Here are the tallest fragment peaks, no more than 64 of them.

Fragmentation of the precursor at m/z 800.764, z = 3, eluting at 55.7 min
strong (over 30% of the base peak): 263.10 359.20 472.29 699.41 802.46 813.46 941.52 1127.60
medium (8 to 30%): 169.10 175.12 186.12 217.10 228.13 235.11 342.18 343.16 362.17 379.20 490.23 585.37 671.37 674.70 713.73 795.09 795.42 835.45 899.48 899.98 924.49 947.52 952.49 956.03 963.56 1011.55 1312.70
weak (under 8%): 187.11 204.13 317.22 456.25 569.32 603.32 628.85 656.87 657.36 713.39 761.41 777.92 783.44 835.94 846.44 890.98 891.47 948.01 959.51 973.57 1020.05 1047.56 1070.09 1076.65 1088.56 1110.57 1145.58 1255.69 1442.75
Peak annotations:
175.12 → y1 +R
359.20 → y3 +PS
472.29 → y4 +L
585.37 → y5 +L
699.41 → y6 +N
813.46 → y7 +N
941.52 → y8 +Q
1127.60 → y9 +W
1312.70 → y10 +K[Carbamidomethyl]
656.87 → y10^2
777.92 → y12^2 +LE
835.45 → y13^2 +D
899.48 → y14^2 +K
956.03 → y15^2 +L
1020.05 → y16^2 +Q
263.10 → b2 +FD
362.17 → b3 +V
490.23 → b4 +Q
603.32 → b5 +L
846.44 → b7 +KD
959.51 → b8 +L
1088.56 → b9 +E
342.18 → y3-NH3
228.13 → y4-NH3^2
924.49 → y8-NH3
1110.57 → y9-NH3
890.98 → y14-NH3^2
947.52 → y15-NH3^2
1011.55 → y16-NH3^2
713.39 → b6-H2O
1255.69 → b10-H2O
1442.75 → b11-NH3
235.11 → a2
795.09 → p-NH3^3
456.25 → DVQL internal
795.42 → p-NH3^3 isotope
899.98 → y14^2 isotope
ID: FDVQLKDLEK[Carbamidomethyl]WQNNLLPSR (confidence 85%) / FDVQLKDLE[Carbamidomethyl]KWQNNLLPSR (confidence 5%)
PTMs: carbamidomethylation on K10; Formula: C108H170N30O32; Calculated mass: 2399.2597 Da; Backbone bonds with an ion: 16 of 18; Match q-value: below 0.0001; Protein: Small ribosomal subunit protein uS8 (RPS15A, P62244); Protein positions: 79-97; Species: Homo sapiens; Observed mass: 2399.270 Da; Residues whose order the peaks leave open: F1-D2, P17-S18

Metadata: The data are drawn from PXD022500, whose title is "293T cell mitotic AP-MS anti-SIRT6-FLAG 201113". Sample source (organism): Homo sapiens. Experimental condition: strain: HEK293T; material: cells; treatment: paclitaxel (mitotic arrest); time: mitosis; medium: DMEM with 10% fetal bovine serum; extract: anti-FLAG immunoprecipitation, in-gel digest. The peptides come from proteins digested with trypsin. Fragmentation: HCD; instrument: Q Exactive HF.